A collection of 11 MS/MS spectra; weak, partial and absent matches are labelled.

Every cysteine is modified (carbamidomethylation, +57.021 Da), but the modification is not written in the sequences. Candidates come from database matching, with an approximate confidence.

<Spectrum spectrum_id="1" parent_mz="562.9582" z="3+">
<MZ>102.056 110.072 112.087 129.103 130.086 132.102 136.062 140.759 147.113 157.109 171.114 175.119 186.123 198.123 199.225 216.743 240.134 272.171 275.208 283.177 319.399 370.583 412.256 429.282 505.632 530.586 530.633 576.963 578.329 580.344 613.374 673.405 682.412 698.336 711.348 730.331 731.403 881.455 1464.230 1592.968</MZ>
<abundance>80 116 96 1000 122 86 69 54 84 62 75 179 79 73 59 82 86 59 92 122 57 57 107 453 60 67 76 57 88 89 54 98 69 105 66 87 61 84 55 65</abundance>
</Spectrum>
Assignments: 147.113 y1 +K; 275.208 y2 +K; 429.282 y4 +PG; 711.348 y6 +TT[Phospho]; 881.455 y8 +AV; 129.103 y1-H2O; 130.086 y1-NH3; 613.374 y6-H3PO4; 412.256 b4-H3PO4; 580.344 b6-H3PO4; 283.177 internal PGK
Shortlist:
1. KTVT[Phospho]PAKAVTT[Phospho]PGKK	medium
2. KTVT[Phospho]PAKAVT[Phospho]TPGKK	very low
3. KT[Phospho]VTPAKAVTT[Phospho]PGKK	very low

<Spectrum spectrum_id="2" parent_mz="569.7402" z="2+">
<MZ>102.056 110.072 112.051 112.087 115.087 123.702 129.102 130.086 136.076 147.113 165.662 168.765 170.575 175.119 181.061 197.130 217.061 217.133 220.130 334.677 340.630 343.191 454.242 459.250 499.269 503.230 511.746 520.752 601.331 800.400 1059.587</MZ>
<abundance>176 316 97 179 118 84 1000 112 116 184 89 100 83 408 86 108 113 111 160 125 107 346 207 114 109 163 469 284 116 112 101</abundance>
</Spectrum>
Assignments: no assignments
Shortlist: no confident match

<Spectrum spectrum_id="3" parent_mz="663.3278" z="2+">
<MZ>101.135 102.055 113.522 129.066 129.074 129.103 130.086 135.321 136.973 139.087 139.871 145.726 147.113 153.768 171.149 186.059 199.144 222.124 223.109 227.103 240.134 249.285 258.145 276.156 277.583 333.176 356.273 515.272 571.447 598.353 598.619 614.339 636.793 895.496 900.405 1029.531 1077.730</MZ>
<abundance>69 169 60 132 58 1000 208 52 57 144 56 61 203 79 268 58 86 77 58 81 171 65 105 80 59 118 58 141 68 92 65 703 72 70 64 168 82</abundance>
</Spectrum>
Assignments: no assignments
Shortlist: unassigned

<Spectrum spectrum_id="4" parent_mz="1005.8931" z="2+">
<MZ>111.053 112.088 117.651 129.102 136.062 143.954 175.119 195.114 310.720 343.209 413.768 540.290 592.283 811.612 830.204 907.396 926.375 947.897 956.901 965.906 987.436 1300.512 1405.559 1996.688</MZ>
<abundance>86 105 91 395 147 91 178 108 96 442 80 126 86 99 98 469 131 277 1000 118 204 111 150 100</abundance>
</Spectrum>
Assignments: no assignments
Shortlist: no reliable match

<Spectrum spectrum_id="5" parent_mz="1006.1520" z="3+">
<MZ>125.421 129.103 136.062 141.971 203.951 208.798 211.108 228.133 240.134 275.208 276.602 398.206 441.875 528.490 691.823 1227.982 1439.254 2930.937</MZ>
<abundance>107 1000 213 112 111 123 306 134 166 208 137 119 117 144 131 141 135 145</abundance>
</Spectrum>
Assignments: no assignments
Shortlist: unidentified

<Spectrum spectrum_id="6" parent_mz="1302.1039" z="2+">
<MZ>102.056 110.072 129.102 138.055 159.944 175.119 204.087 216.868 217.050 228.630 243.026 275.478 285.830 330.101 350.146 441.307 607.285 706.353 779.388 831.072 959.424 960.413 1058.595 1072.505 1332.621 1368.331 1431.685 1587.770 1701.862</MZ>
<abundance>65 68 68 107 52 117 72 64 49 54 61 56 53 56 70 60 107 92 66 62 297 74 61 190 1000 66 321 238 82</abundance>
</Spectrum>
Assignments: no assignments
Shortlist: no confident match

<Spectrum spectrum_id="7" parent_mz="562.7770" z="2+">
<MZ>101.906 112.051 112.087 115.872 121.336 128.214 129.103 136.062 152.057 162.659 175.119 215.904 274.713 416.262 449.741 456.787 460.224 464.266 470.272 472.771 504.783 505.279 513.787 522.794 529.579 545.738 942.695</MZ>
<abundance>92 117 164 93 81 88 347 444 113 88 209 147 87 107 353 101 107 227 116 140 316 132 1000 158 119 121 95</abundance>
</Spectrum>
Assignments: no assignments
Shortlist: no peptide assigned

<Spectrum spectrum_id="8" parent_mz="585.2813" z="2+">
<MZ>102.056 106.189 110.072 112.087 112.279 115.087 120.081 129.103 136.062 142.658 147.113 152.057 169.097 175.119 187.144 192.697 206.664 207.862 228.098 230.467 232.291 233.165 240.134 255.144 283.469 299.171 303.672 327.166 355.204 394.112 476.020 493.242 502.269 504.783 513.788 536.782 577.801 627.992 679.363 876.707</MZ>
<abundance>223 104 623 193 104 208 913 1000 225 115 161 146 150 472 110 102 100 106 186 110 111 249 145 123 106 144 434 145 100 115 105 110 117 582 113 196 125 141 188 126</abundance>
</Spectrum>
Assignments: no assignments
Shortlist: unknown

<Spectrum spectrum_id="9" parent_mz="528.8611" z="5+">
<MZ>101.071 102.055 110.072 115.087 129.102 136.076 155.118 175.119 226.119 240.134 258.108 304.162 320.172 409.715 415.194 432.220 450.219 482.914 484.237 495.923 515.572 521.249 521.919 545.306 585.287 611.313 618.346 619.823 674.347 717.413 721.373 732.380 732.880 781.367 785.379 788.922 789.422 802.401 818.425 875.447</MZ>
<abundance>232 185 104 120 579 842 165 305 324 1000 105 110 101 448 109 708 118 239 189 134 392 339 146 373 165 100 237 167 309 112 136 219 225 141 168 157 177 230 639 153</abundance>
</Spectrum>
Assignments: no assignments
Shortlist: not identified

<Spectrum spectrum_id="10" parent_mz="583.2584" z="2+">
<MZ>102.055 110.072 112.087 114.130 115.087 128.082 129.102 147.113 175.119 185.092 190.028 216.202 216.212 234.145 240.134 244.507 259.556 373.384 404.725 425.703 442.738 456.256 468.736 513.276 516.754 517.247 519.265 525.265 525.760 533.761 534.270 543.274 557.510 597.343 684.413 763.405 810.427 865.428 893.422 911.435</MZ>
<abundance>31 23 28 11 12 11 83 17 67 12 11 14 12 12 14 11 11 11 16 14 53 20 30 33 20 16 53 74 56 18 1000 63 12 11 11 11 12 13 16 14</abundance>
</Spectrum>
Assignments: no assignments
Shortlist: unknown

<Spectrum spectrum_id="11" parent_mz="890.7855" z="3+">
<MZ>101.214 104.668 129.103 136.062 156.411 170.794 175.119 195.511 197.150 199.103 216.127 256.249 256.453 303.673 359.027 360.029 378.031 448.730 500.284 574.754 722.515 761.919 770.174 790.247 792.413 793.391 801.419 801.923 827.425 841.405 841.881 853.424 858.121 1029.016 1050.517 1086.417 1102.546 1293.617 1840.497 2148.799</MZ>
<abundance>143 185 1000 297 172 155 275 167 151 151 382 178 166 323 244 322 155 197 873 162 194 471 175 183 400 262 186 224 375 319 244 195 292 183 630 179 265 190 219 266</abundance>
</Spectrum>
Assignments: no assignments
Shortlist: no confident match

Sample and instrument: Sample: Homo sapiens. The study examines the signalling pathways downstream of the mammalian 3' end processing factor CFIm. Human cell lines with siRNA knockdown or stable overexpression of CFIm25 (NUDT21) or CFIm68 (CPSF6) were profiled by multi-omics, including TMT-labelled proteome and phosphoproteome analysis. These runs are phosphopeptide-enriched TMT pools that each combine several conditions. Source instrument: Q Exactive HF.